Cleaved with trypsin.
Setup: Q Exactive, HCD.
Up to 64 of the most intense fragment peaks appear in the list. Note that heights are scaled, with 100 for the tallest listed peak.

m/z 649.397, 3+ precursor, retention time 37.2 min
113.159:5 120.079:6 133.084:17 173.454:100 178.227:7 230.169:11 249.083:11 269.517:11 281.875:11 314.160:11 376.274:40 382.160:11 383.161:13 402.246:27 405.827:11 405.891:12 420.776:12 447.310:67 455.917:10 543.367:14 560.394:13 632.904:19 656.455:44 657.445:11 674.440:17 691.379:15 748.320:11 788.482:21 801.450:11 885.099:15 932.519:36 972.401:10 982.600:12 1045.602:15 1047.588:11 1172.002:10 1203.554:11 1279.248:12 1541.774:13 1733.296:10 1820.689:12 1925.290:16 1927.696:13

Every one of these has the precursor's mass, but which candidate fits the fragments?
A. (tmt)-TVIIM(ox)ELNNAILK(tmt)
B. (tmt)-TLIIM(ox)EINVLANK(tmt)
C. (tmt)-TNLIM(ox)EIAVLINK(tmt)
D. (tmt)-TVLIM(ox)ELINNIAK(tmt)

Best fit: D

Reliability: firm
Assigned peaks: 376.274 [y1] | 447.310 [y2] | 560.394 [y3] | 674.440 [y4] | 788.482 [y5] | 543.367 [b3] | 656.455 [b4] | 932.519 [b6] | 1045.602 [b7] | 230.169 [whole tag]